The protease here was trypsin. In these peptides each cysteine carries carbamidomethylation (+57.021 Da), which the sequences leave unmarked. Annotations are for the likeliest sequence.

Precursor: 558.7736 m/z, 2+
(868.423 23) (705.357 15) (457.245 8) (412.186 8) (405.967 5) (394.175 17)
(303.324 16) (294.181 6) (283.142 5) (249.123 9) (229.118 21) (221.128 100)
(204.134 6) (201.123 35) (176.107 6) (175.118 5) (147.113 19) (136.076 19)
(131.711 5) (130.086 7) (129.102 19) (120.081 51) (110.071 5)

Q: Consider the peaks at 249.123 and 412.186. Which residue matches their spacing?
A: The difference is 163.063, which corresponds to tyrosine (Y), residue mass 163.063.

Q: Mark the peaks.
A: 147.11 [y1 +K]; 294.18 [y2 +F]; 457.25 [y3 +Y]; 705.36 [y5 +TF]; 868.42 [y6 +Y]; 249.12 [b2 +TF]; 412.19 [b3 +Y]; 129.10 [y1-H2O]; 130.09 [y1-NH3]; 394.18 [b3-H2O]; 221.13 [a2]; 120.08 [immonium F]; 136.08 [immonium Y]

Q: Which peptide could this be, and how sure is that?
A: TFYTFYFK - secure

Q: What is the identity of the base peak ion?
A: At m/z 221.128 the ion is a2, which denotes the first 2 residues (TF), charge 1+, minus CO.

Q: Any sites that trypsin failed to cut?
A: None.

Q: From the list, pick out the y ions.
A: y1, y2, y3, y5 and y6.